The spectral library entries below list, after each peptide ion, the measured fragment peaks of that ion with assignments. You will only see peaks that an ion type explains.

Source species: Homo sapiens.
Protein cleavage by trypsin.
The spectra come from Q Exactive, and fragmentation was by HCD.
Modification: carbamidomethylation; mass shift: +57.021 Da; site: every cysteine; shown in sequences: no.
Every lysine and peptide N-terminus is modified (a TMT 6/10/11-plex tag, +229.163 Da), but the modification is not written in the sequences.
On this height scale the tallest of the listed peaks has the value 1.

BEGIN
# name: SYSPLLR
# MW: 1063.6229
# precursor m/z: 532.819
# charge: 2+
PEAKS
136.076 0.08 imm Y
158.093 0.17 y1-NH3
175.119 0.99 y1
183.149 0.07 internal-PL-CO
211.144 0.12 internal-PL
230.171 0.49 whole tag
271.177 0.20 y2-NH3
317.203 0.15 b1
452.273 0.08 a2
480.267 0.22 b2
481.314 0.21 y4-NH3
498.340 0.16 y4
523.815 0.09 p-H2O^2+
539.304 0.10 a3
549.289 0.28 b3-H2O
567.299 1.00 b3
585.373 0.12 y5
748.436 0.15 y6
749.441 0.34 a5
777.436 0.79 b5
862.524 0.09 a6
890.521 0.10 b6
END
Confidence in the match: 0.98

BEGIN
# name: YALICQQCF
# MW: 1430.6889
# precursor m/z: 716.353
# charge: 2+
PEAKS
101.071 0.05 imm Q
120.081 0.09 imm F
133.043 0.26 imm C(cam)
166.086 0.04 y1
230.170 0.17 whole tag
289.097 0.15 internal-CQ
308.106 0.09 y2-H2O
326.117 0.13 y2
365.239 0.04 a1
393.235 0.17 b1
417.155 0.04 internal-CQQ
436.165 0.05 y3-H2O
436.276 0.07 a2
464.271 0.46 b2
549.361 0.13 a3
577.356 1.00 b3
662.447 0.06 a4
690.440 0.51 b4
822.476 0.08 a5
850.471 0.15 b5
978.529 0.07 b6
END
Confidence in the match: 0.99

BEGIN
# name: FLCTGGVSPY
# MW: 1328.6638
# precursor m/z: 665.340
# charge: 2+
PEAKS
120.081 0.03 imm F
136.076 0.08 imm Y
157.097 0.12 internal-GV
182.081 0.06 y1
185.092 0.11 internal-SP
230.170 0.19 whole tag
279.134 1.00 y2
349.244 0.06 a1
366.166 0.13 y3
377.239 0.24 b1
462.329 0.05 a2
490.324 0.22 b2
622.360 0.08 a3
650.355 0.19 b3
723.407 0.05 a4
751.402 0.10 b4
808.424 0.16 b5
837.451 0.11 a6
865.446 0.72 b6
936.519 0.26 a7
964.514 0.18 b7
1023.551 0.10 a8
1033.534 0.03 b8-H2O
1051.546 0.09 b8
END
Confidence in the match: 0.99

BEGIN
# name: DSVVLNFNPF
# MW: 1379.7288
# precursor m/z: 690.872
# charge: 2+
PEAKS
120.081 0.35 imm F
228.135 0.08 internal-LN
230.171 0.17 whole tag
234.124 0.06 internal-NF-CO
262.119 0.08 internal-NF
263.139 0.97 y2
345.197 0.09 b1
404.234 0.06 a2
432.230 0.27 b2
503.304 0.22 a3
513.286 0.04 b3-H2O
531.299 0.83 b3
602.373 0.12 a4
630.367 1.00 b4
715.459 0.05 a5
743.452 0.61 b5
829.498 0.07 a6
833.422 0.07 y7-NH3
857.494 0.55 b6
976.567 0.05 a7
1004.565 0.12 b7
1118.602 0.08 b8
END
Confidence in the match: 0.99

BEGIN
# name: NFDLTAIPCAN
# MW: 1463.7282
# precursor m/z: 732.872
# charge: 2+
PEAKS
120.081 0.05 imm F
133.043 0.04 imm C(cam)
133.061 0.08 y1
187.072 0.05 y2-NH3
204.080 0.15 internal-CA-CO
204.098 0.06 y2
230.096 0.40 internal-PC-CO
230.170 0.18 whole tag
232.075 0.21 internal-CA
258.091 1.00 internal-PC
329.129 0.37 internal-PCA
344.214 0.16 b1
347.103 0.07 y3-NH3
364.129 0.25 y3
444.156 0.17 y4-NH3
461.182 0.47 y4
463.287 0.07 a2
491.283 0.14 b2
606.310 0.86 b3
719.394 0.43 b4
792.448 0.11 a5
802.432 0.29 b5-H2O
820.442 0.90 b5
863.484 0.20 a6
873.469 0.33 b6-H2O
891.480 0.93 b6
976.568 0.08 a7
1004.563 0.14 b7
END
Confidence in the match: 0.99

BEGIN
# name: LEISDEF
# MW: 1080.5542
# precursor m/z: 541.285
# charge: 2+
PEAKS
102.055 0.16 imm E
120.081 0.74 imm F
166.086 0.67 y1
185.056 0.09 internal-SD-H2O
203.066 0.06 internal-SD
230.170 0.32 whole tag
245.077 0.07 internal-DE
277.118 0.18 y2-H2O
315.259 0.09 a1
343.255 0.24 b1
444.303 0.12 a2
472.298 0.79 b2
557.388 0.08 a3
585.382 0.29 b3
654.404 0.07 b4-H2O
672.415 0.18 b4
769.433 0.05 b5-H2O
787.442 1.00 b5
888.491 0.06 a6
916.482 0.12 b6
END
Confidence in the match: 0.98